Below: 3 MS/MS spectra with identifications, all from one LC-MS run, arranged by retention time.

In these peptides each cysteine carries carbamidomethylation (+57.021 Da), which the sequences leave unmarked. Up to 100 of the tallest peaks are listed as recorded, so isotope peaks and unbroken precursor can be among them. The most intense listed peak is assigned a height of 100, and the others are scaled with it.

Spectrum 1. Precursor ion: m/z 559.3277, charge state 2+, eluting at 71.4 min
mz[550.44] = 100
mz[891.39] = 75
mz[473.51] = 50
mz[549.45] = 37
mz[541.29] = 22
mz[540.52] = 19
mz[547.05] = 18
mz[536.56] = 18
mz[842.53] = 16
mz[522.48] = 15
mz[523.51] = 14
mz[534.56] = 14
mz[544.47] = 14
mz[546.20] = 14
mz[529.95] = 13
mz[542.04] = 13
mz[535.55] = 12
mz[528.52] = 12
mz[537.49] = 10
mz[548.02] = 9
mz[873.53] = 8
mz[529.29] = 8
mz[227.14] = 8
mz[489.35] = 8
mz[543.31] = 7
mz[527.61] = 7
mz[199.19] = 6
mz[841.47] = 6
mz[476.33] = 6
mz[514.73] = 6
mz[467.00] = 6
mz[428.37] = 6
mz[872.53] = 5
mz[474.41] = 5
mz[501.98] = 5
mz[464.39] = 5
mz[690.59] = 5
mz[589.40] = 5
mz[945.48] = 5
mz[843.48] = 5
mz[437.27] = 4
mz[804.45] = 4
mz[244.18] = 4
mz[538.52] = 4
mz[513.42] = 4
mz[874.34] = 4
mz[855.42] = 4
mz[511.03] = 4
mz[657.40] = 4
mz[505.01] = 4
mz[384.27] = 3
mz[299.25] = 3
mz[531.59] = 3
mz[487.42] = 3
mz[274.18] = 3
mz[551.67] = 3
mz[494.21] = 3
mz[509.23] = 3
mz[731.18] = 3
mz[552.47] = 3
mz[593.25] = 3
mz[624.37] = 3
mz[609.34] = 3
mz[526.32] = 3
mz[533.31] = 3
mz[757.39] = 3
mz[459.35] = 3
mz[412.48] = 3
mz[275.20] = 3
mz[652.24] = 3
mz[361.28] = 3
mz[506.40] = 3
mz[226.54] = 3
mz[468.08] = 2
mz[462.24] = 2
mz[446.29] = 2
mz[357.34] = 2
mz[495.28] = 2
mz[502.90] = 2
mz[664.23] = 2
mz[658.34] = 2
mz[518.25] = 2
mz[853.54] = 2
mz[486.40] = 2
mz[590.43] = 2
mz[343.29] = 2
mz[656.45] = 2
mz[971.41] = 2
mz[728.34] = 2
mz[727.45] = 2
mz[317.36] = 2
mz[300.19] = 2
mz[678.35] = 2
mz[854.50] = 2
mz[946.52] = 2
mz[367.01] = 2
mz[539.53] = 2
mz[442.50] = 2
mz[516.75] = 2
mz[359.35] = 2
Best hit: LLSNTLDLTK 0.99
Formula: C49H88N12O17
Calculated mass: 1116.6390 Da
Backbone bonds with an ion: 6 of 9
From protein: Protein MLP1 (MLP1, Q02455)
Location: 695-704
Explained peaks: 361.28 = y3, 476.33 = y4, 589.40 = y5, 804.45 = y7, 891.39 = y8, 227.14 = b2, 428.37 = b4, 757.39 = b7, 873.53 = y8-H2O, 624.37 = b6-H2O, 199.19 = a2, 842.53 = a8, 550.44 = precursor-H2O^2, 590.43 = y5+i

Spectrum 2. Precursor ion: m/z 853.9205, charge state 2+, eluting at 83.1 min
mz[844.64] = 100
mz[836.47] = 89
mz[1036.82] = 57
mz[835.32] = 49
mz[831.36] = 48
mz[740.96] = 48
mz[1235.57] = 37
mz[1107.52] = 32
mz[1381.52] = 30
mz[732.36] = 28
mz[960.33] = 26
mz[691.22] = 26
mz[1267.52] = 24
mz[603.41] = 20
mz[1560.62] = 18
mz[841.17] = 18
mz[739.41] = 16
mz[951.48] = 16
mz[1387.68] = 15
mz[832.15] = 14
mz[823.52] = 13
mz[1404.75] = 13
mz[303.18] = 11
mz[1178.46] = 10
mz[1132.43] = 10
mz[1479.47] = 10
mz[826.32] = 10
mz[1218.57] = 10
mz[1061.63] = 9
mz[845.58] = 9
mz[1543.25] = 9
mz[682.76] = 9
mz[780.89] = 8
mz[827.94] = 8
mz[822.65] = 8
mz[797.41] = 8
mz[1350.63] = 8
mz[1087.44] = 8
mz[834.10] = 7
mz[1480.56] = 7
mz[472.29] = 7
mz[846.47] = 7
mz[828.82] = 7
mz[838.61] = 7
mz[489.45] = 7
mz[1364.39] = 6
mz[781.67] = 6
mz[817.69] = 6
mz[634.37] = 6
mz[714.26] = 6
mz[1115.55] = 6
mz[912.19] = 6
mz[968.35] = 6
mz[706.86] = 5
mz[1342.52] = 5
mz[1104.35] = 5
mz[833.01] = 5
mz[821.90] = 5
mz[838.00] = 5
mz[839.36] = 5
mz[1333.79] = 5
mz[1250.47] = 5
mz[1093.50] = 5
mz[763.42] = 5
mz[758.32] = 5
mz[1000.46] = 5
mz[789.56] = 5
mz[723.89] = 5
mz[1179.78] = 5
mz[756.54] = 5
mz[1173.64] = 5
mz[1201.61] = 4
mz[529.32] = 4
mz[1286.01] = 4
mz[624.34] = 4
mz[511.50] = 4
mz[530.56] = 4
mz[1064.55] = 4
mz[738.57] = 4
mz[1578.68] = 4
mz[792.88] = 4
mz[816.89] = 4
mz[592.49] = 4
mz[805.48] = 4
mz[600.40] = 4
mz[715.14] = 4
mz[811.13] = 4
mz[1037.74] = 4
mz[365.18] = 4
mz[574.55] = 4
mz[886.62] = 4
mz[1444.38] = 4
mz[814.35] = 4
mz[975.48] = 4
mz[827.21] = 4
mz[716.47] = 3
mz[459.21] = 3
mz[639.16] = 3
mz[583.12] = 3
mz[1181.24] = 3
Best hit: ILVNCFNNENWGVK 0.99
Formula: C76H115N21O22S
Calculated mass: 1705.8246 Da
Backbone bonds with an ion: 11 of 13
From protein: Protein DOA1 (DOA1, P36037)
Location: 575-588
Explained peaks: 303.18 = y3, 489.45 = y4, 603.41 = y5, 732.36 = y6, 960.33 = y8, 1107.52 = y9, 1267.52 = y10, 1381.52 = y11, 691.22 = y11^2, 740.96 = y12^2, 797.41 = y13^2, 600.40 = b5, 975.48 = b8, 1104.35 = b9, 1218.57 = b10, 1404.75 = b11, 1560.62 = b13, 714.26 = y6-H2O, 1250.47 = y10-NH3, 1087.44 = b9-NH3, 1201.61 = b10-NH3, 1387.68 = b11-NH3, 844.64 = precursor-H2O^2

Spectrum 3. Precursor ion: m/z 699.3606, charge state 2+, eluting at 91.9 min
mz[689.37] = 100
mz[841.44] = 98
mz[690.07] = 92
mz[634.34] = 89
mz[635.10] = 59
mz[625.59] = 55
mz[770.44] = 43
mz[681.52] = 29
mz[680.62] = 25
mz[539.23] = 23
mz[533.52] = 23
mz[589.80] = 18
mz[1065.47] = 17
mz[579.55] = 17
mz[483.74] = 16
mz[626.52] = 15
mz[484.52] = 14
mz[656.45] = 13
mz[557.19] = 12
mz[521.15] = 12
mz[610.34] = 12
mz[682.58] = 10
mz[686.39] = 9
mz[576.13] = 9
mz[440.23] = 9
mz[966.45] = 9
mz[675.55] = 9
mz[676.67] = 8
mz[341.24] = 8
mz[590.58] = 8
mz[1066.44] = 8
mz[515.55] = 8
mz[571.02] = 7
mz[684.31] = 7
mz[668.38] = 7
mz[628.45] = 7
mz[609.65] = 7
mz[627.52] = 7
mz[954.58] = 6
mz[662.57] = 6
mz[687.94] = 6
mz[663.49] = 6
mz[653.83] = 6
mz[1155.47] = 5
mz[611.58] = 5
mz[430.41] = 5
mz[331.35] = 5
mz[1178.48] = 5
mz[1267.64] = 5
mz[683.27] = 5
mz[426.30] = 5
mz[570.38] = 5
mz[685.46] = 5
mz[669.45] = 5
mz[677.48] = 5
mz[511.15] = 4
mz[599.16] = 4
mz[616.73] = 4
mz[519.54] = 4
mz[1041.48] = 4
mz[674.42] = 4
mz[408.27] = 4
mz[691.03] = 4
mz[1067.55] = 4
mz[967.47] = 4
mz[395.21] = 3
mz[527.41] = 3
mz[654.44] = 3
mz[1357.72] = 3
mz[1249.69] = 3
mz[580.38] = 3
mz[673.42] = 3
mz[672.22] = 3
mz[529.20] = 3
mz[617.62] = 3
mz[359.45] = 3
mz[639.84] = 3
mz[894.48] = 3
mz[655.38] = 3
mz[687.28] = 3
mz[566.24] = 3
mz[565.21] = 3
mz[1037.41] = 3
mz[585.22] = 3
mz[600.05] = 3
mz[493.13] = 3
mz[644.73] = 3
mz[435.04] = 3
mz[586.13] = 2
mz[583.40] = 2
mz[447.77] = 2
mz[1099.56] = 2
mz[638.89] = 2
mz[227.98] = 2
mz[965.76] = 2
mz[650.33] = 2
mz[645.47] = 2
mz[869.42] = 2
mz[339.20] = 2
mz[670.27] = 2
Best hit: EINSIAPMFFTK 0.99
Formula: C65H100N14O18S
Calculated mass: 1396.7061 Da
Backbone bonds with an ion: 7 of 11
From protein: Zinc-regulated GTPase metalloprotein activator 1 (ZNG1, P53729)
Location: 265-276
Explained peaks: 395.21 = y3, 673.42 = y5, 770.44 = y6, 841.44 = y7, 954.58 = y8, 1041.48 = y9, 521.15 = y9^2, 1155.47 = y10, 557.19 = b5, 628.45 = b6, 656.45 = y5-NH3, 339.20 = b3-H2O, 426.30 = b4-H2O, 539.23 = b5-H2O, 610.34 = b6-H2O, 690.07 = precursor-H2O^2

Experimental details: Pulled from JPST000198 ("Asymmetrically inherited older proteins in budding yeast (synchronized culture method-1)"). Sample source (organism): Saccharomyces cerevisiae. Alpha-factor G1 arrest, one synchronized cycle with stable isotope amino acid pulse labelling of new proteins, separation of mother and daughter cells, protein fractionation into up to 24 fractions, LC-MS/MS on LTQ Orbitrap. Experimental condition: material: daughter cells; treatment: alpha-factor synchronization; time: one cell cycle after G1 release; fraction: fraction 11. enzyme=trypsin. Run on LTQ Orbitrap. Fragments were measured at unit resolution, so match them within 0.5 m/z.